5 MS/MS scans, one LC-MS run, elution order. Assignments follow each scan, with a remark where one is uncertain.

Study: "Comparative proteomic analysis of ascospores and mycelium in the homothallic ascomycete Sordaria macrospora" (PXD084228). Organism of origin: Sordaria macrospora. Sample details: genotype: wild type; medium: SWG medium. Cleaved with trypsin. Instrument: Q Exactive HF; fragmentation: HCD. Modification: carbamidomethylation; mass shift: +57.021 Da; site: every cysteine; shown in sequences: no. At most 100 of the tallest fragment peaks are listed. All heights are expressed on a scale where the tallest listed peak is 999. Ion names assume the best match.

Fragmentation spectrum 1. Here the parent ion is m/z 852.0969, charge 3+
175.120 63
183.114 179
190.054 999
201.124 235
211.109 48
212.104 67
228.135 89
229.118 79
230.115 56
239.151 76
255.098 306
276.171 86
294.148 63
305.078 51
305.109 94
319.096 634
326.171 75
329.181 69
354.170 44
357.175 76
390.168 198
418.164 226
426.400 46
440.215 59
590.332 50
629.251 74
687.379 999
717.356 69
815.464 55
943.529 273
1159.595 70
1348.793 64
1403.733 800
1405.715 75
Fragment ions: none
Top candidate: none found

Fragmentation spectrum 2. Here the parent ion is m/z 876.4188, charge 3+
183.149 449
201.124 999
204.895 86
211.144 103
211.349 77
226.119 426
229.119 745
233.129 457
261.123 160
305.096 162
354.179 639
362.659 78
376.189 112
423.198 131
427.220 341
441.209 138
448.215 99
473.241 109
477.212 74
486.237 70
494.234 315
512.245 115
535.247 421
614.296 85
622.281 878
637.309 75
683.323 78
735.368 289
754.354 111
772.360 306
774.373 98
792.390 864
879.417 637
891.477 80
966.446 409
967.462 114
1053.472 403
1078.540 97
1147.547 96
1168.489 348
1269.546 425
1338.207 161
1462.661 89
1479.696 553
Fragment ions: 448.22 y_4; 535.25 y_5 +S; 622.28 y_6 +S; 735.37 y_7 +L; 792.39 y_8 +G; 879.42 y_9 +S; 966.45 y_10 +S; 1053.47 y_11 +S; 1168.49 y_12 +D; 1269.55 y_13 +T; 1479.70 y_15 +PL; 229.12 b_2 +DL; 376.19 b_3 +F; 473.24 b_4 +P; 1147.55 b_10; 774.37 y_8-18; 683.32 y_14-17^2; 1462.66 y_15-17; 201.12 a_2; 183.15 int. PL-28; 211.14 int. PL; 226.12 int. PQ; 233.13 int. PY-28; 261.12 int. PY; 354.18 int. PQQ; 427.22 int. PLTD; 441.21 int. PQQS; 486.24 int. PYPQ; 512.25 int. PQQSA; 614.30 int. PYPQQ
Top candidate: DLFPYPQQSAPLTDSSSGLSSASDR at M+1
Certainty: 99%
Modifications: none
Intensity explained: 85%
Cleavages seen: 14 of 24
Organism: Sordaria macrospora

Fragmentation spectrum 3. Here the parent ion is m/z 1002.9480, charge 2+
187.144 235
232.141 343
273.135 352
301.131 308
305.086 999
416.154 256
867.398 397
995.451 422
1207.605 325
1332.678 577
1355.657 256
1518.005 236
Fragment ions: 232.14 y_2 +GR; 867.40 y_8; 995.45 y_9 +Q; 1207.61 y_11 +LV; 301.13 b_2 +NW; 416.15 b_3 +D; 273.14 a_2
Top candidate: NWDYAM(+15.99)LVQAFNSTDGR at M+1
Certainty: 90%
Modifications: oxidation on M6
Intensity explained: 51%
Cleavages seen: 6 of 16
Organism: Sordaria macrospora

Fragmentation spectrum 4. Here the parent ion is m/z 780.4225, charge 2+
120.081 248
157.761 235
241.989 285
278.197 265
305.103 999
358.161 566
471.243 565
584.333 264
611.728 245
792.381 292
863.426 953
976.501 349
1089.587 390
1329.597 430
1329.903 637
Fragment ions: 792.38 y_7; 863.43 y_8 +A; 976.50 y_9 +I; 1089.59 y_10 +L; 358.16 b_3 +(+27.99)-ESI; 471.24 b_4 +I; 584.33 b_5 +L
Top candidate: (+27.99)-ESIILIASENVTSR
Certainty: 40%

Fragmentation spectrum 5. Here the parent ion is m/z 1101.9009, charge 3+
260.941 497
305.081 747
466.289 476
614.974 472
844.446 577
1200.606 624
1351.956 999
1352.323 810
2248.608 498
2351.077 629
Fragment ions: 844.45 y_10; 1200.61 y_14
Top candidate: GQLPFSQVDNPVM(+15.99)SVVGFLAGLADPASTAAAAGK at M+1
Certainty: 55%